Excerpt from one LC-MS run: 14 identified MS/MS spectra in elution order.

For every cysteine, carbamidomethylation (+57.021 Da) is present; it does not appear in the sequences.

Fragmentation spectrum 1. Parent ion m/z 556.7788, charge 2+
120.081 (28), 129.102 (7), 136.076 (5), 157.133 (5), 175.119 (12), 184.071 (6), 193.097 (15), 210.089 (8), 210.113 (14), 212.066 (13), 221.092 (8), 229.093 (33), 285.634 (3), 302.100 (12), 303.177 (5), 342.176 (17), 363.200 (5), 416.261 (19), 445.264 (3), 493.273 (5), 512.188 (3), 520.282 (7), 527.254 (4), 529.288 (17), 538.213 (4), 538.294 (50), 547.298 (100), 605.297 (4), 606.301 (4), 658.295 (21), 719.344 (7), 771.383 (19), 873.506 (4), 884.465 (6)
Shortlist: {"NNLLMENHK": 0.99}
Matched peaks:
- b2+, 229.093
- y5+, 658.295
- y6+, 771.383
- b3+, 342.176
- b2-NH3+, 212.066
- y1-H2O+, 129.102
- y7+, 884.465
- y4+, 527.254
- int(MENH), 512.188

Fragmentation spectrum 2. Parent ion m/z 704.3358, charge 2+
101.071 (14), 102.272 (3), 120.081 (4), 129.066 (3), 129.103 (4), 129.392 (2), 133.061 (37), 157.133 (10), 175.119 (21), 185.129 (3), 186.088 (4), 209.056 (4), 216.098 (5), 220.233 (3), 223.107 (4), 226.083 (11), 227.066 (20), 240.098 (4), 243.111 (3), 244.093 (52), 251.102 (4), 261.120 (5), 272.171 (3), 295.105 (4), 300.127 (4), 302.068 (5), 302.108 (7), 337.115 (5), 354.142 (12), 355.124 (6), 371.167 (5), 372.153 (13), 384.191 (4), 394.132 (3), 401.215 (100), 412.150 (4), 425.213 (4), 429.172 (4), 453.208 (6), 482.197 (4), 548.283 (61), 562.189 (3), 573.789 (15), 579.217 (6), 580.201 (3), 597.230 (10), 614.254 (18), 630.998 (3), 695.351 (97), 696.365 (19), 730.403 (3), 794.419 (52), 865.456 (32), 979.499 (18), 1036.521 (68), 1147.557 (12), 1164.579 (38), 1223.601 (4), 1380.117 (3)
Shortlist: {"DQQGNAVFFPER": 0.99}
Matched peaks:
- y3+, 401.215
- y5+, 695.351
- y9+, 1036.521
- y4+, 548.283
- y6+, 794.419
- b2+, 244.093
- y10+, 1164.579
- y7+, 865.456
- y1+, 175.119
- b2-NH3+, 227.066
- y8+, 979.499
- b6+, 614.254
- y10-H2O++, 573.789
- imm Q, 101.071
- b3+, 372.153
- y10-NH3+, 1147.557
- b3-H2O+, 354.142
- b2-H2O+, 226.083
- b6-NH3+, 597.230
- b3-NH3+, 355.124
- a2+, 216.098
- int(QGNA), 371.167
- y3-NH3+, 384.191
- b4-NH3+, 412.150
- int(QG), 186.088
- b4+, 429.172
- imm F, 120.081
- int(GNA), 243.111

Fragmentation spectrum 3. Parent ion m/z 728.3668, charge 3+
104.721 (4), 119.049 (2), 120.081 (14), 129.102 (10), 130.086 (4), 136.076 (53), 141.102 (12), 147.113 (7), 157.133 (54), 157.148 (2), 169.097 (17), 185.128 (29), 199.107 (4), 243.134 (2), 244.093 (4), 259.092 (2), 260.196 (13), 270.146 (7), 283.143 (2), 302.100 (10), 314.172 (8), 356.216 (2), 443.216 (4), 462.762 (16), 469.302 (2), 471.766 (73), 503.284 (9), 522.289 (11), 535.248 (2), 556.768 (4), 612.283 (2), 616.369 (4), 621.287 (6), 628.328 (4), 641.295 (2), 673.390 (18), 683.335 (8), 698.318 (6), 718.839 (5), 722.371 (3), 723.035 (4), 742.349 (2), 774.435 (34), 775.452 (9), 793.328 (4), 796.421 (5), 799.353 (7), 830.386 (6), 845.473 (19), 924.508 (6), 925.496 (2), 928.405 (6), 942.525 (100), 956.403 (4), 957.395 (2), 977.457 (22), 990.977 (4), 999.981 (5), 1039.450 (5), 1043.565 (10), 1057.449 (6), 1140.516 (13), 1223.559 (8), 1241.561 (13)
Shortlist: {"AIEEGKSDFYTPATGINELK": 0.99}
Matched peaks:
- y9+, 942.525
- y9++, 471.766
- a2+, 157.133
- imm Y, 136.076
- y7+, 774.435
- b2+, 185.128
- b9+, 977.457
- y8+, 845.473
- y6+, 673.390
- int(PA), 169.097
- y9-H2O++, 462.762
- imm F, 120.081
- y2+, 260.196
- b10+, 1140.516
- b11+, 1241.561
- int(PA-CO), 141.102
- y10++, 522.289
- y10+, 1043.565
- y1-H2O+, 129.102
- y4+, 503.284
- b11-H2O+, 1223.559
- b3+, 314.172
- y1+, 147.113
- int(TPA), 270.146
- b8+, 830.386
- b11++, 621.287
- y9-H2O+, 924.508
- y18++, 999.981
- y18-H2O++, 990.977
- b6+, 628.328
- int(NE), 244.093
- y1-NH3+, 130.086
- b4+, 443.216
- y5+, 616.369
- int(TP), 199.107
- prec-H2O+++, 722.371
- int(IE), 243.134
- int(EE), 259.092
- b11-H2O++, 612.283
- y9-NH3+, 925.496

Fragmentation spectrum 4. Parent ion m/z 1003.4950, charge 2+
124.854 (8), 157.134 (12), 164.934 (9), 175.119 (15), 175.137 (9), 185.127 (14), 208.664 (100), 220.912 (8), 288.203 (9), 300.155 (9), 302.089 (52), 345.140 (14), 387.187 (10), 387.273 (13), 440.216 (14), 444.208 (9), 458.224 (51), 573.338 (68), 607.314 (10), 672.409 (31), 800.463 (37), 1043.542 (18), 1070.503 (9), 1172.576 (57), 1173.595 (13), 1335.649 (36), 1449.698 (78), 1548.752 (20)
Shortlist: {"ALDSAVNYENEGAVGEVIR": 0.99}
Matched peaks:
- y13+, 1449.698
- y5+, 573.338
- y11+, 1172.576
- b5+, 458.224
- y8+, 800.463
- y12+, 1335.649
- y6+, 672.409
- y14+, 1548.752
- y10+, 1043.542
- y1+, 175.119
- b2+, 185.127
- b5-H2O+, 440.216
- y3+, 387.273
- a2+, 157.134
- b4+, 387.187
- b3+, 300.155
- y2+, 288.203

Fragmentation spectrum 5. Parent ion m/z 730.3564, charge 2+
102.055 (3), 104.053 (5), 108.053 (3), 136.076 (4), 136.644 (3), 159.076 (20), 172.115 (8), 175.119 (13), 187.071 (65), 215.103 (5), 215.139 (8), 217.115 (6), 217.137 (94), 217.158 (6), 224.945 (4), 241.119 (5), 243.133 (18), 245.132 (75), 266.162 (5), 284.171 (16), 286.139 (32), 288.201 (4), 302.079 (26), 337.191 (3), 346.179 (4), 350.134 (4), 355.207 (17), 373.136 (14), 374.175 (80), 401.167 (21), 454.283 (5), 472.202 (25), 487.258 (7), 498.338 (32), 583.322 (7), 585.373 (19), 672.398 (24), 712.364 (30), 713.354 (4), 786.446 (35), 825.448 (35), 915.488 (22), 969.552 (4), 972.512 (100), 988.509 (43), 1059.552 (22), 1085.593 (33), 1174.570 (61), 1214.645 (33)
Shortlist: {"DAVDAYIEEVAHK": 0.99}
Matched peaks:
- b2+, 187.071
- y10+, 1174.570
- y8+, 988.509
- y7+, 825.448
- b3+, 286.139
- y6+, 712.364
- b5+, 472.202
- y9+, 1059.552
- b4+, 401.167
- a2+, 159.076
- y3+, 355.207
- y2+, 284.171
- y5+, 583.322
- y4+, 454.283
- y2-H2O+, 266.162
- int(DAY), 350.134
- imm Y, 136.076
- imm E, 102.055
Another precursor seems to contribute: MLELGENSSPILR, charge 2, m/z 729.88; its peaks: y1+ 175.119, b2+ 245.132, y2+ 288.201, b3+ 374.175, b4+ 487.258, y4+ 498.338, y5+ 585.373, y7+ 786.446, y8+ 915.488, y9+ 972.512, y10+ 1085.593, y11+ 1214.645

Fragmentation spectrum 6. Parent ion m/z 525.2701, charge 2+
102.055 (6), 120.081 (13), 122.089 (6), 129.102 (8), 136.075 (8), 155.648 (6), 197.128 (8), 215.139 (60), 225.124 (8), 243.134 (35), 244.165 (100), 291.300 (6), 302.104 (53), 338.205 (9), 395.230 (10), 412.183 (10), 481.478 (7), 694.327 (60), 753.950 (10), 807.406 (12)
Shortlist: {"ELIGMFDPK": 0.90}
Matched peaks:
- y2+, 244.165
- y6+, 694.327
- a2+, 215.139
- b2+, 243.134
- imm F, 120.081
- y7+, 807.406
- b4-H2O+, 395.230
- b3-H2O+, 338.205
- y1-H2O+, 129.102
- b2-H2O+, 225.124
- a1+, 102.055

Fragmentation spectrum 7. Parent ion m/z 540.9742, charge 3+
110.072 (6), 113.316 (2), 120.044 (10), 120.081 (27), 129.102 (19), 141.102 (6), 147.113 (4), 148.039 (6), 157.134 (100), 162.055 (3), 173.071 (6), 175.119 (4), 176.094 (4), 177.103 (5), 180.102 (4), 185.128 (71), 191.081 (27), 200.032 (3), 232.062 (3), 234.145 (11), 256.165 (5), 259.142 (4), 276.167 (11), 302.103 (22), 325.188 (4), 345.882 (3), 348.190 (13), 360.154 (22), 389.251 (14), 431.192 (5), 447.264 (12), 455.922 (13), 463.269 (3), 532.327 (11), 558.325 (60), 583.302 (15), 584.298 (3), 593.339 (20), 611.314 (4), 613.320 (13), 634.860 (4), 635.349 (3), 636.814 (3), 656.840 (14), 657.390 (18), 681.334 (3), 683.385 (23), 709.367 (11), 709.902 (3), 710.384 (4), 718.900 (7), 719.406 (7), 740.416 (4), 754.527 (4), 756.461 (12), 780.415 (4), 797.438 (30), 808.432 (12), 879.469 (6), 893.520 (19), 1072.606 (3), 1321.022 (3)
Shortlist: {"AIAPFDIHVVPINSK": 0.99}
Matched peaks:
- a2+, 157.134
- b2+, 185.128
- y5+, 558.325
- imm F, 120.081
- y12++, 683.385
- int(PFD), 360.154
- y1-H2O+, 129.102
- y8+, 893.520
- y6+, 657.390
- y3+, 348.190
- y12+++, 455.922
- y7+, 756.461
- y8++, 447.264
- y2+, 234.145
- int(PFDIHV), 709.367
- y13++ M+1, 719.406
- y13++, 718.900
- imm H, 110.072
- int(APFD), 431.192
- b3+, 256.165
- int(PIN), 325.188
- y11++, 634.860
- b7-H2O+, 710.384
- y1+, 147.113

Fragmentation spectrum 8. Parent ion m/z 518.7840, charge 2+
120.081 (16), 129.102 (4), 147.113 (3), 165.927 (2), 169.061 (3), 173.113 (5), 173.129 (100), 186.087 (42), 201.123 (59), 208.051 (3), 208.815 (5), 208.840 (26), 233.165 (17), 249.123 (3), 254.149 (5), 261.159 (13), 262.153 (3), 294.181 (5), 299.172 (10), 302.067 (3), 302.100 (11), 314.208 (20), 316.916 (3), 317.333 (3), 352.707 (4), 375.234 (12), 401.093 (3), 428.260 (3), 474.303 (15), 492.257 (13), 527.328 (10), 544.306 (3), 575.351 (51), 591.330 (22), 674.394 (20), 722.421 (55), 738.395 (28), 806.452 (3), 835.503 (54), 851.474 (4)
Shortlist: {"ANIFVIM(ox)GR": 0.99}
Matched peaks:
- b2+, 186.087
- y6+, 738.395
- y5+, 591.330
- y6-CH4SO+, 674.394
- imm F, 120.081
- y4+, 492.257
- y5-CH4SO+, 527.328
- b3+, 299.172
- y7+, 851.474
- y4-CH4SO+, 428.260
- b2-NH3+, 169.061
Another precursor seems to contribute: SILFTVISR, charge 2, m/z 518.31; its peaks: b2+ 201.123, y2+ 262.153, b3+ 314.208, y3+ 375.234, y4+ 474.303, y5+ 575.351, y6+ 722.421, y7+ 835.503

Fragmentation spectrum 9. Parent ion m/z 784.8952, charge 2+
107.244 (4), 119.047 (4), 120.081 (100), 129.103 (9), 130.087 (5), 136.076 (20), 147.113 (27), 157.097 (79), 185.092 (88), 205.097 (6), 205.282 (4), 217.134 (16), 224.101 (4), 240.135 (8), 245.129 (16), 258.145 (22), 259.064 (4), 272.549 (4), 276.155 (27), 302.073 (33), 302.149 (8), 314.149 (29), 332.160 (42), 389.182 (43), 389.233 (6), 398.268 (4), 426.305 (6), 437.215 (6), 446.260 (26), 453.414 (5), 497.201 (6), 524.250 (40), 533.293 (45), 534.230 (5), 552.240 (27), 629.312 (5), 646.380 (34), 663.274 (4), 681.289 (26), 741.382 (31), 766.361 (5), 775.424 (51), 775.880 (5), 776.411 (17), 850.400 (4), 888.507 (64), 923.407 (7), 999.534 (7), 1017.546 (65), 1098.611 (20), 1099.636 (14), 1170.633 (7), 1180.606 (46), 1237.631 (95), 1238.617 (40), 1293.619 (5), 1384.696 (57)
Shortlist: {"SPFGYEIELSGIEK": 0.99}
Matched peaks:
- imm F, 120.081
- y11+, 1237.631
- b2+, 185.092
- a2+, 157.097
- y9+, 1017.546
- y8+, 888.507
- y12+, 1384.696
- y7+, 775.424
- y10+, 1180.606
- y5+, 533.293
- b4+, 389.182
- b3+, 332.160
- a5+, 524.250
- y6+, 646.380
- y13++, 741.382
- b3-H2O+, 314.149
- y1+, 147.113
- y2+, 276.155
- b5+, 552.240
- y4+, 446.260
- b6+, 681.289
- y2-H2O+, 258.145
- imm Y, 136.076
- int(PF-CO), 217.134
- int(PF), 245.129
- y1-H2O+, 129.103
- int(PFG), 302.149
- y9-H2O+, 999.534
- b8+, 923.407
- int(FGYE), 497.201
- int(FG), 205.097
- y3+, 389.233
- prec-H2O++, 775.880
- y1-NH3+, 130.087
- b5-H2O+, 534.230
- b12+, 1293.619
- b6-H2O+, 663.274

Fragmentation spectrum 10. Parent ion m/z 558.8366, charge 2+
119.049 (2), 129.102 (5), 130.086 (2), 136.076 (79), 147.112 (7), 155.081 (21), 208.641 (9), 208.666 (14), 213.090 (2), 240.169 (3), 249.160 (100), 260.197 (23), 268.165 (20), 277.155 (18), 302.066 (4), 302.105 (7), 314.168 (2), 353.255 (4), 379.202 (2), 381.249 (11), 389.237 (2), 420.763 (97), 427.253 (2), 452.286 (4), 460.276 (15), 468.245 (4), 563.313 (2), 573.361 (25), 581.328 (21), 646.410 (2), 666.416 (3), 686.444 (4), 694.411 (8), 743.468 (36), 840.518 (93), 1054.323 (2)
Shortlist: {"YLPGIIAELK": 0.99}
Matched peaks:
- a2+, 249.160
- y8++, 420.763
- y8+, 840.518
- imm Y, 136.076
- y7+, 743.468
- y5+, 573.361
- y2+, 260.197
- int(PG), 155.081
- int(PGIIAE), 581.328
- int(LPG), 268.165
- b2+, 277.155
- y4+, 460.276
- int(LPGI), 381.249
- y1+, 147.112
- y1-H2O+, 129.102
- y6+, 686.444
- int(PGIIA), 452.286
- y1-NH3+, 130.086
- int(IIAE), 427.253
- int(IAE), 314.168
- y3+, 389.237

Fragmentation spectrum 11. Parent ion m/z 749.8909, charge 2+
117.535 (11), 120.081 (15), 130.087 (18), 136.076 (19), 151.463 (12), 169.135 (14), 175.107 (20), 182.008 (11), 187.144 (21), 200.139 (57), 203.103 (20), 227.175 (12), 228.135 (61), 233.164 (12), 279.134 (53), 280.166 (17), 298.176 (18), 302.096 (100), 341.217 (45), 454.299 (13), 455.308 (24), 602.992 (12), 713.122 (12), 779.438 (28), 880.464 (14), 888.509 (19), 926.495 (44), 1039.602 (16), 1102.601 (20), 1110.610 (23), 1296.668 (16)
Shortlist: {"TTGEALFYLNLEK": 0.90}
Matched peaks:
- int(LNL), 341.217
- y7+, 926.495
- y6+, 779.438
- y9+, 1110.610
- b2+, 203.103
- a2+, 175.107
- imm Y, 136.076
- y1-NH3+, 130.087
- y11+, 1296.668
- y8+, 1039.602
- imm F, 120.081

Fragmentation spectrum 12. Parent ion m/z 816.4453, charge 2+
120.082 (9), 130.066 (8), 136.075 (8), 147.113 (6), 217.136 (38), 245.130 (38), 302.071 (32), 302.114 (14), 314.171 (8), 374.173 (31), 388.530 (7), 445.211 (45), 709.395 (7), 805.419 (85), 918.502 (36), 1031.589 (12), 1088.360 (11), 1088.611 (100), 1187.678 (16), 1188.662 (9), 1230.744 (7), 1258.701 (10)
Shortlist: {"MLEAVGLLPEQLYR": 0.99}
Matched peaks:
- y9+, 1088.611
- y6+, 805.419
- b4+, 445.211
- b2+, 245.130
- a2+, 217.136
- y7+, 918.502
- b3+, 374.173
- y10+, 1187.678
- y8+, 1031.589
- y11+, 1258.701
- imm Y, 136.075
- int(LEA), 314.171

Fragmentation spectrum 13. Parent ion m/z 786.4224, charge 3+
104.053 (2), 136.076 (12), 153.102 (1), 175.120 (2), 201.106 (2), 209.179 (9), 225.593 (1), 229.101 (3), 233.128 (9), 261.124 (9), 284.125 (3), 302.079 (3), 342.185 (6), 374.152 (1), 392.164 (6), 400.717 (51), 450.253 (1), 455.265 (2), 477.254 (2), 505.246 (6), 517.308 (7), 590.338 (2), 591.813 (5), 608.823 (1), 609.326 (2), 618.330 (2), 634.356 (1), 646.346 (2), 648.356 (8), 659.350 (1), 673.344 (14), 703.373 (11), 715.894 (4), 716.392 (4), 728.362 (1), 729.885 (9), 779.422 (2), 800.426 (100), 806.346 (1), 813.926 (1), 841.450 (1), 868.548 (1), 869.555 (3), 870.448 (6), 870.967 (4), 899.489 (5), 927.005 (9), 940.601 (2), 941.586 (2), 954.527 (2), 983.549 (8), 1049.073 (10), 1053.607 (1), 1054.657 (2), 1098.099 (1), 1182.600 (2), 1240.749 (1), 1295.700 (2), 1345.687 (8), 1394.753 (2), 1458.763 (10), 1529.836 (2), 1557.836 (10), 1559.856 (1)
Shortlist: {"YPMLLIDRVDELVPGESAIAR": 0.99}
Matched peaks:
- y8+, 800.426
- y8++, 400.717
- b11++, 673.344
- imm Y, 136.076
- y7+, 703.373
- y19++, 1049.073
- b12+, 1458.763
- b13+, 1557.836
- b2+, 261.124
- y17++, 927.005
- a2+, 233.128
- b12++, 729.885
- b11+, 1345.687
- y18++, 983.549
- y5+, 517.308
- b3+, 392.164
- b4+, 505.246
- int(PML), 342.185
- y9+, 899.489
- int(PM), 229.101
- int(PGE), 284.125
- a4+, 477.254
- a13+, 1529.836
- y6+, 646.346
- b5+, 618.330
- imm M, 104.053
- y1+, 175.120
- int(PM-CO), 201.106
- a5+, 590.338
- b13++, 779.422
- int(PMLL), 455.265
- b10++ M+1, 609.326
- b10++, 608.823
- y15++, 813.926
- y9++, 450.253
- b3-H2O+, 374.152

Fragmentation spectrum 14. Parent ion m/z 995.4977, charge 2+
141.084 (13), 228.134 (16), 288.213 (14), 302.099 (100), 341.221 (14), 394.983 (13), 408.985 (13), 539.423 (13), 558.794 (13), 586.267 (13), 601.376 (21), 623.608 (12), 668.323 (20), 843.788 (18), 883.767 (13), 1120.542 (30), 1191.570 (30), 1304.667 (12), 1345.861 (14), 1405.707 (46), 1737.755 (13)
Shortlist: {"GADEVITIAGDSMEPLLMK": 0.90}
Matched peaks:
- y13+, 1405.707
- y11+, 1191.570
- y10+, 1120.542
- y5+, 601.376
- b7-H2O+, 668.323
- y12+, 1304.667

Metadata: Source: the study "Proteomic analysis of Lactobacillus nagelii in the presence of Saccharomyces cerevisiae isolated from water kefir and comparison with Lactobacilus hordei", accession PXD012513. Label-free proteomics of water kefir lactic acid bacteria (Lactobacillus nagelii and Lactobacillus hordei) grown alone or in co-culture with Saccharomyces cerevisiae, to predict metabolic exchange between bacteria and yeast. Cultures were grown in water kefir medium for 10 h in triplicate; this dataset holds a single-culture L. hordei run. Sample details: organism: Liquorilactobacillus hordei; strain: TMW 1.1822; material: whole culture cells; treatment: none (single culture); time: 10 hour; medium: water kefir medium. Enzyme: trypsin. Note that the data were acquired on Q Exactive HF with HCD fragmentation.